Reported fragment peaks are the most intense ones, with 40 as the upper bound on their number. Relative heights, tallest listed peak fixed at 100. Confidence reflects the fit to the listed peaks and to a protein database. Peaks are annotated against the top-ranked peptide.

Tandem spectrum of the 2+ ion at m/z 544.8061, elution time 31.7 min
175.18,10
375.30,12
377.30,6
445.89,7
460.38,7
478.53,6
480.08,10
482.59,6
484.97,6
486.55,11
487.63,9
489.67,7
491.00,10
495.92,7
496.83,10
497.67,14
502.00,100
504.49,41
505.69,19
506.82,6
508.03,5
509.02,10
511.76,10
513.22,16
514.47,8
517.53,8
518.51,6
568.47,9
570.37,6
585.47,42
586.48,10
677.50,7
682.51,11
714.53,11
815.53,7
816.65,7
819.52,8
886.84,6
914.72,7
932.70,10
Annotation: [(175.18, "y1"), (375.30, "y3"), (504.49, "y4"), (819.52, "y7"), (932.70, "y8"), (585.47, "b5"), (714.53, "b6"), (815.53, "b7"), (568.47, "b5-NH3"), (586.48, "b5 13C")]
Proposed sequence: RLLSDETVR
P(correct): 99%
Lower-ranked matches: none
Monoisotopic mass: 1087.5986 Da; Mass error: -0.8 ppm; From protein: Winged helix-turn-helix transcriptional regulator (FQA18_15905, A0A558G7F8); Position in protein: 40-48

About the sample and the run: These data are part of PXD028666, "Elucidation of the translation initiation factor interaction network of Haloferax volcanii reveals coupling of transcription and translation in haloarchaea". The sample was taken from Haloferax volcanii. Conditions of this sample: material: cytoplasmic extract, nickel affinity eluate; extract: His6-tag co-affinity isolation, tryptic digest. The enzyme used for digestion was trypsin. Spectra were recorded on LTQ Orbitrap Velos using CID fragmentation. The fragment scans are low resolution (about ±0.5 m/z).